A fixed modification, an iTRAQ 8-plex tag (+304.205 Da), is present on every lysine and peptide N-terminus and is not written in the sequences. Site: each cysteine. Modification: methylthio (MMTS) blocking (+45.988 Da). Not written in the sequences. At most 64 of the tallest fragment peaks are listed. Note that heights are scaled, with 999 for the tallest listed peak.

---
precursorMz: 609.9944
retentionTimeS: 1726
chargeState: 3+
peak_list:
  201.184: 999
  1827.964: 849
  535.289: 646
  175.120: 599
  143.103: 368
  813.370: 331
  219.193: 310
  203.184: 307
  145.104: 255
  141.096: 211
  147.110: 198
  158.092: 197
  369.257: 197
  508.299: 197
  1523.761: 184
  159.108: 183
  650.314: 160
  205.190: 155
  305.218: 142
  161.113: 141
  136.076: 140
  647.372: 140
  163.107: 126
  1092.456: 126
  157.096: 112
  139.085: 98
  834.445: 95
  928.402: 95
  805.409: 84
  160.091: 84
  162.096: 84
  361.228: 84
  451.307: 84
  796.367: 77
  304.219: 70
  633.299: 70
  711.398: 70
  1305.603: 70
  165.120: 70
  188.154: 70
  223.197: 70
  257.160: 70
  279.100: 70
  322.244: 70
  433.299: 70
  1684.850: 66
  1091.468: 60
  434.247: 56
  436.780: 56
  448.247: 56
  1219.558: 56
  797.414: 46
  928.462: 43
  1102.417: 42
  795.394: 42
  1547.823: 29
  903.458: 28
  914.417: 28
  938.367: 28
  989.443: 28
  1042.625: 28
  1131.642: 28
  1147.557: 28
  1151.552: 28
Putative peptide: KYDYDSSSVR
Confidence: almost certain, 99%
Next best: none
Modifications: only the fixed ones | Formula: C66[13C]14H126N20[15N]2O26 | Calculated monoisotopic mass: 1826.9624 Da | Error: -0.6 ppm | Intensity explained: 37% | Cleavages seen: 7 of 9 | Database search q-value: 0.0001 | Residues whose order the peaks leave open: S7-V9
What each peak is: y(1) +R (175.12), y(4) +SSV (448.25), y(5) +S (535.29), y(6) +D (650.31), y(7) +Y (813.37), y(8) +D (928.40), y(9) +Y (1091.47), b(1) 2+ +K (369.26), b(3) 2+ +YD (508.30), y(1)-NH3 (158.09), y(2)-NH3 (257.16), prec (1827.96), immonium Y (136.08)

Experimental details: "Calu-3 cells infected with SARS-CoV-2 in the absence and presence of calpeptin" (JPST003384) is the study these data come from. Sample organism: Homo sapiens. Experimental condition: strain: Calu-3; material: cells. The peptides result from digestion with trypsin. Measurements were performed with TripleTOF 5600 as the instrument.